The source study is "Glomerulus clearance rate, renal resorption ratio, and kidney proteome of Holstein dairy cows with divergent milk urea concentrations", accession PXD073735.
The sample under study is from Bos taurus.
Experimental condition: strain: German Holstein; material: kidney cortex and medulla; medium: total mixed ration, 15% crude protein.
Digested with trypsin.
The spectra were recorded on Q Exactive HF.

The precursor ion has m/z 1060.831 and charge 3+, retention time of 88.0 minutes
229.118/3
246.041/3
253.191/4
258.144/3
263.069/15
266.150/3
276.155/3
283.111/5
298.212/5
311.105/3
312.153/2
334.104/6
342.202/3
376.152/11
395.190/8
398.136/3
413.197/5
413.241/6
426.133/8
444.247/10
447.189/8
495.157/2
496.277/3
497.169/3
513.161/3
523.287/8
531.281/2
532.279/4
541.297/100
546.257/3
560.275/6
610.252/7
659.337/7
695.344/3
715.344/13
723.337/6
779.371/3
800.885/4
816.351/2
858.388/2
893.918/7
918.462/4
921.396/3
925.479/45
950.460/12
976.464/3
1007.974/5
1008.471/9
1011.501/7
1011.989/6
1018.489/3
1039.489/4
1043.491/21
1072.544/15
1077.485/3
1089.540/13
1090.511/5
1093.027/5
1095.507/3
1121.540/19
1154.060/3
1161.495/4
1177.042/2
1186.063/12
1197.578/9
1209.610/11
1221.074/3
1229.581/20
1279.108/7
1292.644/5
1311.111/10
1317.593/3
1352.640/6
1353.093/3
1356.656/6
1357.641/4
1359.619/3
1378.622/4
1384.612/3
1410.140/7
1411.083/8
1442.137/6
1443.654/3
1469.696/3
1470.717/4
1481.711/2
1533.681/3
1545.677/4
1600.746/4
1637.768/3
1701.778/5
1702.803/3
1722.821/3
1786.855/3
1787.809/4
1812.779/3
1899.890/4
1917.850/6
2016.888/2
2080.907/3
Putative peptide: ALIDM(ox)YSEGVADLGEMIM(ox)HFPLC(pam)PPAEK [probable]; alternatively ALIDM(ox)YSEGVADLGEM(ox)IMHFPLC(pam)PPAEK [unlikely]
The fragments leave the site open.
Molecular formula: C140H218N32O44S4; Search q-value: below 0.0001; Species: Bos taurus; Neutral mass: 3179.471 Da
Fragment ions for the leading candidate:
229.118: ID internal
258.144: y2-H2O
263.069: DM(ox) internal
266.150: PPA internal
276.155: y2
283.111: M(ox)Y-CO internal
298.212: b3
311.105: M(ox)Y internal
342.202: LID internal
376.152: IDM(ox) internal
395.190: PPAE internal
398.136: M(ox)YS internal
413.241: b4
426.133: DM(ox)Y internal
444.247: y4
496.277: b5-CH4SO
513.161: DM(ox)YS internal
523.287: y5-H2O
532.279: a5
541.297: y5
560.275: b5
659.337: b6-CH4SO
695.344: a6
715.344: y6
723.337: b6
800.885: y13(2+)
893.918: y15(2+)
918.462: y16-CH4SO(2+)
921.396: b8-H2O
925.479: y8
950.460: y16(2+)
1007.974: y17(2+)
1008.471: y17(2+) 13C
1043.491: y18(2+)
1072.544: y9
1077.485: b10-H2O
1089.540: y20-CH4SO(2+)
1093.027: y19(2+)
1095.507: b10
1121.540: y20(2+)
1154.060: y21-CH4SO(2+)
1177.042: b21(2+)
1186.063: y21(2+)
1197.578: y22-CH4SO(2+)
1209.610: y10
1221.074: y22-NH3(2+)
1229.581: y22(2+)
1279.108: y23-CH4SO(2+)
1292.644: y11-CH4SO
1311.111: y23(2+)
1356.656: y11
1384.612: y24(2+)
1410.140: y25-CH4SO(2+)
1442.137: y25(2+)
1600.746: y13
1786.855: y15
1899.890: y16